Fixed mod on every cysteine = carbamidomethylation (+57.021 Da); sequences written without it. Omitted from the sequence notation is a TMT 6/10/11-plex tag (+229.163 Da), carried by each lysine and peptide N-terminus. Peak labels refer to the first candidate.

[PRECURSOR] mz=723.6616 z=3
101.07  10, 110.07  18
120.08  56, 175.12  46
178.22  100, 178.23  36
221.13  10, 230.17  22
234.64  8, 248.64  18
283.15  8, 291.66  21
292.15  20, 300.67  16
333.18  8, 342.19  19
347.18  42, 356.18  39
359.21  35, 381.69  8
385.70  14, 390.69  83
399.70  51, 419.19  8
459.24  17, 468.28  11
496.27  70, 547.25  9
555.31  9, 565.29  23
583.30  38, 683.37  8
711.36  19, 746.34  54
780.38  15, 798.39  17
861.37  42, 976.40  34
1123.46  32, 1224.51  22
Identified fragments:
101.07,imm(Q)
110.07,imm(H)
120.08,imm(F)
175.12,y1
230.17,tag ion
248.64,b2^2
283.15,b3-18^2
292.15,b3^2
347.18,b4-18^2
356.18,b4^2
359.21,b1
390.69,b5-18^2
399.70,b5^2
419.19,y3
468.28,a2
496.27,b2
547.25,y4
555.31,a3
565.29,b3-18
583.30,b3
683.37,a4
711.36,b4
746.34,y6
780.38,b5-18
798.39,b5
861.37,y7
976.40,y8
1123.46,y9
1224.51,y10
ID: EHSQSFTFDDAQQEDR (0.99)
Formula: C88[13C]4H134N25[15N]O35 | Calculated mass: 2167.9609 Da | Precursor mass error: +0.9 ppm | Bonds covered: 13 of 15 | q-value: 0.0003 | Source protein: Chaperone Ric-8A (Ric8a, Q80ZG1) | Protein positions: 28-43

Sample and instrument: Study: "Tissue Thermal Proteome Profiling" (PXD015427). Species sampled: Rattus norvegicus. Peptides were generated by digestion with trypsin. MS/MS on Q Exactive, fragmentation by HCD.